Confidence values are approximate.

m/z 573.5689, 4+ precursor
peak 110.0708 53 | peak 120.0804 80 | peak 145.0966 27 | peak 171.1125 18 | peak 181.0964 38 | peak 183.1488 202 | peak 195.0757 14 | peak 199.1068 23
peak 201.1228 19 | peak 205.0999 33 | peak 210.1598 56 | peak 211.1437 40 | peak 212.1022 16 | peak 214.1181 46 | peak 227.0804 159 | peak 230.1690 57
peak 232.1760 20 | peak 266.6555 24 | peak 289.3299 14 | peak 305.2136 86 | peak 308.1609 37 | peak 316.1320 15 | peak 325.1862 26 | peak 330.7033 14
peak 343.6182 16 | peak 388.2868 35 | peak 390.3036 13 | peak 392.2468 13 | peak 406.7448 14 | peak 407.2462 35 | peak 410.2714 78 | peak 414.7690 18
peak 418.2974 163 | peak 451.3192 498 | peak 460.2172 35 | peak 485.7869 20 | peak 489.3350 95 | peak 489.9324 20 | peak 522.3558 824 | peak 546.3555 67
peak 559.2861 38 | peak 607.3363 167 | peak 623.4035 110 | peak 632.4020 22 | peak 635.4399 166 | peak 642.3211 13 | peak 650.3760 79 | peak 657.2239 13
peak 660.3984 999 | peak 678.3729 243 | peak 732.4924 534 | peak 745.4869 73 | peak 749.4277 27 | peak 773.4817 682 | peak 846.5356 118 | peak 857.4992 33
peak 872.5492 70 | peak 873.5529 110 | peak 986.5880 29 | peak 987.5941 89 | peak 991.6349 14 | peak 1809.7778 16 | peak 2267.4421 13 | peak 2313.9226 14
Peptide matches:
#1 [TMTpro]-STGGAPTFNVTVTMTAK[TMTpro] | 90%
Modifications: a TMTpro tag on the N-terminus and a TMTpro tag on K17; Calculated mass: 2290.2488 Da; Precursor mass error: -1.0 ppm; Intensity explained: 32%; Bond coverage: 6 of 16; Protein: Profilin-1 (Pfn1, P62963); Location: 92-108; Taxon: Rattus norvegicus; Measured neutral mass: 2290.246 Da; Stretches of unproven order: T2-G4, P6-M14
Marked peaks:
m/z 120.0804: Imm-F
m/z 305.2136: intact tag
m/z 392.2468: b1
m/z 451.3192: y1
m/z 460.2172: internal PTFN
m/z 522.3558: y2
m/z 559.2861: internal PTFNV
m/z 607.3363: b4
m/z 623.4035: y3
m/z 650.3760: a5
m/z 678.3729: b5

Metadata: The sample under study is from Rattus norvegicus. Photo-proximity labeling with antibody-conjugated flavin photocatalysts was used in live primary rat neurons to biotinylate and recover proteins near the GluA1 subunit of AMPA receptors. Enriched proteins were quantified by TMT multiplexed proteomics to find interactors, leading to a calcium sensor involved in homeostatic plasticity. Sample details: material: primary neurons. The peptides result from digestion with trypsin. The instrument in this experiment was Orbitrap Exploris 480. Processing: isotope clusters collapsed and converted to charge 1; other peaks left as measured.